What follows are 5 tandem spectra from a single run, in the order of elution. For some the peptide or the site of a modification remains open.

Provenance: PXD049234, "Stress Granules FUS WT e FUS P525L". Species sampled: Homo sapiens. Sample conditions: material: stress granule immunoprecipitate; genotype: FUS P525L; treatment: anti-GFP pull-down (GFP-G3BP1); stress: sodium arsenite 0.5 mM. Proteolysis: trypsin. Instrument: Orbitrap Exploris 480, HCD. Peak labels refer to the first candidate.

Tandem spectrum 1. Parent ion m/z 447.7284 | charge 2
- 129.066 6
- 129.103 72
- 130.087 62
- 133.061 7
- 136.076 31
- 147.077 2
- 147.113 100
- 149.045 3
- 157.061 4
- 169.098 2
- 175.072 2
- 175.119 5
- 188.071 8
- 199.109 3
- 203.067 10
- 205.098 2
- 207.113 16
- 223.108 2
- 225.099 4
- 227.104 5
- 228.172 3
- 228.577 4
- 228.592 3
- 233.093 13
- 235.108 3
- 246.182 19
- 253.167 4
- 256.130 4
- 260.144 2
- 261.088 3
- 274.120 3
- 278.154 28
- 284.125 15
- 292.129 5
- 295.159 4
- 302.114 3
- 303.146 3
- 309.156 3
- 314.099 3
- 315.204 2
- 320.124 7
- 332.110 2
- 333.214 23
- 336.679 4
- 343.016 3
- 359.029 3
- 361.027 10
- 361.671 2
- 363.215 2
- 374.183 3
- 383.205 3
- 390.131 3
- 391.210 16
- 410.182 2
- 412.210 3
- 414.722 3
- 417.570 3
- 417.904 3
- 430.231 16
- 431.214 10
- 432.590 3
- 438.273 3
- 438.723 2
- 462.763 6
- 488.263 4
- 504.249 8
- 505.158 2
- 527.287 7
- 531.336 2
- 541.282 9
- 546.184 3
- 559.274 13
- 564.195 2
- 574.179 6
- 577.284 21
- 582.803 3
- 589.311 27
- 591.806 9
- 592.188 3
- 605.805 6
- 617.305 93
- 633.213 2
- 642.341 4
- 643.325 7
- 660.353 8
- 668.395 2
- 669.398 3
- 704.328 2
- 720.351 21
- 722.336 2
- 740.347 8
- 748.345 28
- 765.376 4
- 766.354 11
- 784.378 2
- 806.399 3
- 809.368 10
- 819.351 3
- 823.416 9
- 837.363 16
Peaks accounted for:
* 147.113 = y1 +K
* 278.154 = y2 +M
* 504.249 = y4 +PE
* 660.353 = y5 +R
* 823.416 = y6 +Y
* 412.210 = y6 2+
* 235.108 = b2 +AY
* 391.210 = b3 +R
* 488.263 = b4 +P
* 617.305 = b5 +E
* 309.156 = b5 2+
* 748.345 = b6 +M
* 129.103 = y1-H2O
* 130.087 = y1-NH3
* 260.144 = y2-H2O
* 642.341 = y5-H2O
* 643.325 = y5-NH3
* 374.183 = b3-NH3
* 207.113 = a2
* 363.215 = a3
* 589.311 = a5
* 720.351 = a6
* 438.723 = p-H2O 2+
* 199.109 = int. PE-CO
* 227.104 = int. PE
* 261.088 = int. EM
* 383.205 = int. RPE
* 136.076 = Imm-Y
Match: AYRPEMK 99%
Precursor mass error: -0.8 ppm
Cleavages seen: 6 of 6
Termini: one end was not made by the enzyme

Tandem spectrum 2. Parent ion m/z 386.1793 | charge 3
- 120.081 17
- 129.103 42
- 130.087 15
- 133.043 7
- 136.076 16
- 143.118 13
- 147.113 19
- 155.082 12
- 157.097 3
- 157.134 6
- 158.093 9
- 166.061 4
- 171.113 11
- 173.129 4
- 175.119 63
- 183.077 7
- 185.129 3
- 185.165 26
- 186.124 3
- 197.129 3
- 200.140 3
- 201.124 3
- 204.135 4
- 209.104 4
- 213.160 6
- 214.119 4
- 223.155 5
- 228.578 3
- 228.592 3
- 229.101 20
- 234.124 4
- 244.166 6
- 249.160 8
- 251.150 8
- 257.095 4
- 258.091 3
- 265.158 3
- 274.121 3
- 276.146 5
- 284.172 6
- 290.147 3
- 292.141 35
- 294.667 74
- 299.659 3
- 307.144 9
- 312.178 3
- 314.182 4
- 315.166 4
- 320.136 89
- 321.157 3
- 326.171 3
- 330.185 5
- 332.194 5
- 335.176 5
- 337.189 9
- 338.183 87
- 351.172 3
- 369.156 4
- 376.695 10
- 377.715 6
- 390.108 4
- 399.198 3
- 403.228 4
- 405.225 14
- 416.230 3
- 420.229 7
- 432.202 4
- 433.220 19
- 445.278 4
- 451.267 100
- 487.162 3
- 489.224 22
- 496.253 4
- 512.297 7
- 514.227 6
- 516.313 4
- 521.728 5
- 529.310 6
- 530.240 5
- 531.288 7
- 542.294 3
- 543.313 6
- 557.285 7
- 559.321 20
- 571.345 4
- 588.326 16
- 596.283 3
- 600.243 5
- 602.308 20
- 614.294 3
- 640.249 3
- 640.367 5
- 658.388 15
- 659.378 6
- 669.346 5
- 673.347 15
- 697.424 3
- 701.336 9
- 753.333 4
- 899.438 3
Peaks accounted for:
* 147.113 = y1 +K
* 307.144 = y2 +C(cam)
* 420.229 = y3 +L
* 557.285 = y4 +H
* 899.438 = y7 +DNL
* 530.240 = y8 2+ +C(cam)
* 258.091 = b2 +PC(cam)
* 487.162 = b4 +DN
* 600.243 = b5 +L
* 369.156 = b6 2+ +H
* 129.103 = y1-H2O
* 130.087 = y1-NH3
* 521.728 = y8-NH3 2+
* 133.043 = Imm-C(cam)
Match: PC(cam)DNLHLC(cam)K 90%
Precursor mass error: -0.4 ppm
Cleavages seen: 7 of 8

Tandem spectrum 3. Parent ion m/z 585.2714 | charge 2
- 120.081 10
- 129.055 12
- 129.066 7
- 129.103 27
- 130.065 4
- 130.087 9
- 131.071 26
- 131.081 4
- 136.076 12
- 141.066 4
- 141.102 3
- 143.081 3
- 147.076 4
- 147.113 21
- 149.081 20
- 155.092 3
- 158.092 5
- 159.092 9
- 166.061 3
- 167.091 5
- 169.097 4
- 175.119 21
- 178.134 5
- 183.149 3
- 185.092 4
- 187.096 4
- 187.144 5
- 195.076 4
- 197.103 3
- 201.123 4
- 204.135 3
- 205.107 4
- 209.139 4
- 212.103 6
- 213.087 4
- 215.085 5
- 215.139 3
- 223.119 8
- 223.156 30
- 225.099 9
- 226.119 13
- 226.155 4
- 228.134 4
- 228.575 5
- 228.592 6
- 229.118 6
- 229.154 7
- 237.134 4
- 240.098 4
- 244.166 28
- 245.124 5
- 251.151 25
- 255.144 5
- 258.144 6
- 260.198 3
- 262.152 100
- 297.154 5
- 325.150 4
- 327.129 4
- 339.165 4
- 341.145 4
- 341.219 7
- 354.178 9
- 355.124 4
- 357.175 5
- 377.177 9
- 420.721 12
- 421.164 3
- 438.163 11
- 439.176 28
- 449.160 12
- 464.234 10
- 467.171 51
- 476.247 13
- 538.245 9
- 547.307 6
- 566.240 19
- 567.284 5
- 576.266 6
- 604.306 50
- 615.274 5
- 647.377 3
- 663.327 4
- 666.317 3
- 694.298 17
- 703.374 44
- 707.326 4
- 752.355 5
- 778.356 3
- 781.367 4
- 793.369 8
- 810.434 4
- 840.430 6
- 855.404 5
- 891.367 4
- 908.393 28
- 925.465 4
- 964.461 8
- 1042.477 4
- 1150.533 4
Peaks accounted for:
* 175.119 = y1 +R
* 262.152 = y2 +S
* 377.177 = y3 +D
* 476.247 = y4 +V
* 604.306 = y5 +Q
* 703.374 = y6 +V
* 840.430 = y7 +H
* 420.721 = y7 2+
* 464.234 = y8 2+ +S
* 467.171 = b4
* 566.240 = b5 +V
* 694.298 = b6 +Q
* 793.369 = b7 +V
* 908.393 = b8 +D
* 158.092 = y1-NH3
* 245.124 = y2-NH3
* 449.160 = b4-H2O
* 891.367 = b8-NH3
* 215.085 = a2
* 439.176 = a4
* 538.245 = a5
* 576.266 = p-H2O 2+
* 197.103 = int. SH-CO
* 209.139 = int. HV-CO
* 225.099 = int. SH
* 228.134 = int. VQ
* 237.134 = int. HV
Match: C(pyrocam)VSHVQVDSR 75% / another sequence or form 25%

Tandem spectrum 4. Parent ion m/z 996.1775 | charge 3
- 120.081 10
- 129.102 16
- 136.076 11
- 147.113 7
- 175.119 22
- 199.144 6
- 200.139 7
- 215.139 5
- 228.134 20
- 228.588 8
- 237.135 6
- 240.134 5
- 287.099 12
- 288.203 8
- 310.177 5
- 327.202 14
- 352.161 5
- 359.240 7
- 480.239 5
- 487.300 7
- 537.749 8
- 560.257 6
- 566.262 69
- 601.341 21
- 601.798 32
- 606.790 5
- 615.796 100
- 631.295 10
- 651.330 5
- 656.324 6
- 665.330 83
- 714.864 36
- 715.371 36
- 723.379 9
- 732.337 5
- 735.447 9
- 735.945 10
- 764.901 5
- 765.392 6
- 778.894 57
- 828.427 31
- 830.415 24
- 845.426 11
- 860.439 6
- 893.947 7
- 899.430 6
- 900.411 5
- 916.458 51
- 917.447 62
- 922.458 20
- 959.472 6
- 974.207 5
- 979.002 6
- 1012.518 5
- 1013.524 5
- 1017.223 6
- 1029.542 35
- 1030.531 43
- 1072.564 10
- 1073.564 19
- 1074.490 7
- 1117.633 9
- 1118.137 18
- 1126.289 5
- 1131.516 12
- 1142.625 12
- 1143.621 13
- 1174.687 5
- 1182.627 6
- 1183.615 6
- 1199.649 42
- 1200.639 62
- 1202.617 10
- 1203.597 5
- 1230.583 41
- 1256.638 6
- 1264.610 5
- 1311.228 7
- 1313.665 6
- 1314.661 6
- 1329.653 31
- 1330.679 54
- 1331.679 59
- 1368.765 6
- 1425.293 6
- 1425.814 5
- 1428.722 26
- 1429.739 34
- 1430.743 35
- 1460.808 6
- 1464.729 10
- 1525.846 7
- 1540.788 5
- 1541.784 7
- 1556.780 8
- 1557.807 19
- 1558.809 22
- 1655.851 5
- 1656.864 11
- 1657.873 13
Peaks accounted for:
* 175.119 = y1 +R
* 288.203 = y2 +L
* 359.240 = y3 +A
* 487.300 = y4 +Q
* 601.341 = y5 +N
* 830.415 = y7 +N(deam)N
* 917.447 = y8 +S
* 1030.531 = y9 +L
* 1143.621 = y10 +L
* 1200.639 = y11 +G
* 1331.679 = y12 +M
* 1430.743 = y13 +V
* 1558.809 = y14 +Q
* 1657.873 = y15 +V
* 237.135 = b2 +HV
* 352.161 = b3 +D
* 560.257 = b5 +AH
* 631.295 = b6 +A
* 732.337 = b7 +T
* 845.426 = b8 +L
* 959.472 = b9 +N
* 480.239 = b9 2+
* 1074.490 = b10 +D
* 537.749 = b10 2+
* 1131.516 = b11 +G
* 566.262 = b11 2+
* 1230.583 = b12 +V
* 615.796 = b12 2+
* 1329.653 = b13 +V
* 665.330 = b13 2+
* 1428.722 = b14 +V
* 714.864 = b14 2+
* 1556.780 = b15 +Q
* 778.894 = b15 2+
* 1655.851 = b16 +V
* 828.427 = b16 2+
* 893.947 = b17 2+ +M
* 922.458 = b18 2+ +G
* 979.002 = b19 2+ +L
* 899.430 = y8-H2O
* 900.411 = y8-NH3
* 1012.518 = y9-H2O
* 1182.627 = y11-H2O
* 1183.615 = y11-NH3
* 1313.665 = y12-H2O
* 1540.788 = y14-H2O
* 1541.784 = y14-NH3
* 606.790 = b12-H2O 2+
* 656.324 = b13-H2O 2+
* 199.144 = int. VV
* 200.139 = int. LN-CO
* 215.139 = int. TL
* 228.134 = int. LN
* 287.099 = int. NDG
* 327.202 = int. VVQ
* 715.371 = b14 2+ 13C
* 1013.524 = y9-H2O 13C
* 1314.661 = y12-H2O 13C
Match: HVDAHATLNDGVVVQVMGLLSN(deam)NNQALR 85% / HVDAHATLNDGVVVQVMGLLSNN(deam)NQALR 15%
Precursor mass error: +0.5 ppm
Cleavages seen: 24 of 27

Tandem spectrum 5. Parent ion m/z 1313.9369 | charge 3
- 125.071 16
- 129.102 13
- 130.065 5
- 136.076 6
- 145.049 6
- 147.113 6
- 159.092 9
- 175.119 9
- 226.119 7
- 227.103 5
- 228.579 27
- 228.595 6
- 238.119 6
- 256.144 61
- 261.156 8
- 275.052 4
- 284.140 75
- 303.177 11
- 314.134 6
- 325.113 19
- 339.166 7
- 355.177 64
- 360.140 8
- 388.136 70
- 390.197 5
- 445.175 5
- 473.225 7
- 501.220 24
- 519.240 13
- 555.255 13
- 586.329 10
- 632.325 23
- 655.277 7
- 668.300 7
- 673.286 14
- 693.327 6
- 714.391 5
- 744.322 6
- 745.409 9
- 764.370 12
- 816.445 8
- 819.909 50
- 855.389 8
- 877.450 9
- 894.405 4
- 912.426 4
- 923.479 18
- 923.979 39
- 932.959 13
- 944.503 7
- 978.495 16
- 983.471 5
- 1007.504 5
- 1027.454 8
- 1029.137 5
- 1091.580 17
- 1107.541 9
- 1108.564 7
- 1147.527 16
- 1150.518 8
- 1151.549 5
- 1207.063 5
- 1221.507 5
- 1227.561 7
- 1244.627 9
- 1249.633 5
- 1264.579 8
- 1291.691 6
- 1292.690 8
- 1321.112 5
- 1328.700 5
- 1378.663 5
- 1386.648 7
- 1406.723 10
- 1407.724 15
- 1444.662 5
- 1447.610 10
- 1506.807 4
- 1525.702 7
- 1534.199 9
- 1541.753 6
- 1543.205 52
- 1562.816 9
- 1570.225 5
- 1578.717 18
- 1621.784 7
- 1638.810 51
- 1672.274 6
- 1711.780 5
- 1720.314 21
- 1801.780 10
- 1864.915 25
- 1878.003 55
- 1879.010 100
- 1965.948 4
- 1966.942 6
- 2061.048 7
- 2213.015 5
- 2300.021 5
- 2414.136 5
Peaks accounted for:
* 147.113 = y1 +K
* 261.156 = y2 +N
* 390.197 = y3 +E
* 519.240 = y4 +E
* 632.325 = y5 +L
* 745.409 = y6 +I
* 816.445 = y7 +A
* 944.503 = y8 +Q
* 1244.627 = y10 +HY
* 1541.753 = y13 +PAE
* 1638.810 = y14 +P
* 819.909 = y14 2+
* 1864.915 = y16 +PE
* 932.959 = y16 2+
* 1965.948 = y17 +T
* 983.471 = y17 2+
* 2213.015 = y19 +SC(cam)
* 2300.021 = y20 +S
* 1150.518 = y20 2+
* 1207.063 = y21 2+ +L
* 1264.579 = y22 2+ +D
* 1321.112 = y23 2+ +L
* 1386.648 = y24 2+ +M
* 1543.205 = y27 2+ +PTD
* 1578.717 = y28 2+ +A
* 1720.314 = y30 2+ +PW
* 275.052 = b2 +C(pyrocam)M
* 388.136 = b3 +L
* 501.220 = b4 +L
* 855.389 = b7 +PWA
* 129.102 = y1-H2O
* 1621.784 = y14-NH3
* 1534.199 = y27-H2O 2+
* 1570.225 = y28-NH3 2+
* 1711.780 = y30-NH3 2+
* 360.140 = a3
* 473.225 = a4
* 314.134 = int. PTD
* 355.177 = int. PWA
* 445.175 = int. PTDM
* 668.300 = int. PWAPTD
* 673.286 = int. PTDMLD
* 136.076 = Imm-Y
* 159.092 = Imm-W
* 1966.942 = y17 13C
Match: C(pyrocam)MLLPWAPTDMLDLSSC(cam)TPEPPAEHYQAILEENK 75% / another sequence or form 25%